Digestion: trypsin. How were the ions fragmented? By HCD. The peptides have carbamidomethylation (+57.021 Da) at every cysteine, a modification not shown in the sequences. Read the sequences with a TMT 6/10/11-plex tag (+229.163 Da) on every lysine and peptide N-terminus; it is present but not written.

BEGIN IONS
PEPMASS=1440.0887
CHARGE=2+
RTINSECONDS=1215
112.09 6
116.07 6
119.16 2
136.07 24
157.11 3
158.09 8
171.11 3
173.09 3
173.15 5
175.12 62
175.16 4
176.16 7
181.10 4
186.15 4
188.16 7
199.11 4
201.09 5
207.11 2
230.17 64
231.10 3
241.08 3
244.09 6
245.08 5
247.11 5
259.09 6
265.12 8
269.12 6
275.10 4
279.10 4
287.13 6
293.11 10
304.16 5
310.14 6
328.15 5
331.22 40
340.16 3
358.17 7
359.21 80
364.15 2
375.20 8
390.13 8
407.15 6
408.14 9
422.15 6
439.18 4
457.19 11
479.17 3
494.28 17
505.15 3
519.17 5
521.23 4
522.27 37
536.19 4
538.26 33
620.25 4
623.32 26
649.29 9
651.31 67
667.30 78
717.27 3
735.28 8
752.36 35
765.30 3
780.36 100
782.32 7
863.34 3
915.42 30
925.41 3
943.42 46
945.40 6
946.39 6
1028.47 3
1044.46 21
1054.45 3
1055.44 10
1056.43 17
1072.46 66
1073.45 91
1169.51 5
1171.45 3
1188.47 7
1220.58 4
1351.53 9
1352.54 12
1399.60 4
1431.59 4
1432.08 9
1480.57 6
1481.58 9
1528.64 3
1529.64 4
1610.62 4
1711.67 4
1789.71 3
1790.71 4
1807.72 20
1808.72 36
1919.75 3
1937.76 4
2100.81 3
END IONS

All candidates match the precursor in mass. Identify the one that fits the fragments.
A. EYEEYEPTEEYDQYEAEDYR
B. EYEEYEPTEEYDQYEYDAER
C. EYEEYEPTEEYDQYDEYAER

Choose C, EYEEYEPTEEYDQYDEYAER. Tally of matched b and y ions: 17 for A, 19 for B and 21 for C.

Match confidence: very strong, 99%
Fragment matches: imm(R-NH3) at 112.09, imm(Y) at 136.07, y1-H2O at 157.11, y1-NH3 at 158.09, int. PT-CO at 171.11, int. AE-CO at 173.09, y1 at 175.12, int. PT-H2O at 181.10, int. PT at 199.11, int. AE at 201.09, cleaved tag at 230.17, int. TE at 231.10, int. EE-H2O at 241.08, int. DQ at 244.09, int. DE at 245.08, int. EE at 259.09, int. YE-CO at 265.12, int. YE-H2O at 275.10, int. YD at 279.10, y2-NH3 at 287.13, int. YE at 293.11, y2 at 304.16, int. EPT-H2O at 310.14, int. EPT at 328.15, a1 at 331.22, y3-NH3 at 358.17, b1 at 359.21, int. EYA at 364.15, y3 at 375.20, int. EYD-H2O at 390.13, int. YDQ at 407.15, int. EYD at 408.14, int. YEE at 422.15, int. EPTE at 457.19, int. DEYA at 479.17, a2 at 494.28, y4-NH3 at 521.23, b2 at 522.27, int. EYDQ at 536.19, y4 at 538.26, int. PTEEY at 620.25, a3 at 623.32, y5-H2O at 649.29, b3 at 651.31, y5 at 667.30, int. PTEEYD at 735.28, a4 at 752.36, y6-NH3 at 765.30, b4 at 780.36, y6 at 782.32, a5 at 915.42, b5-H2O at 925.41, b5 at 943.42, y7 at 945.40, a6 at 1044.46, b6-H2O at 1054.45, y8-H2O at 1055.44, y8-NH3 at 1056.43, b6 at 1072.46, y8 at 1073.45, b7 at 1169.51, y9-NH3 at 1171.45, y9 at 1188.47, y10 at 1351.53, y10 M+1 at 1352.54, b9 at 1399.60, y11 at 1480.57, y11 M+1 at 1481.58, b10 at 1528.64, b10 M+1 at 1529.64, y14-H2O at 1789.71, y14-H2O M+1 at 1790.71, y14 at 1807.72, y14 M+1 at 1808.72, y15-NH3 at 1919.75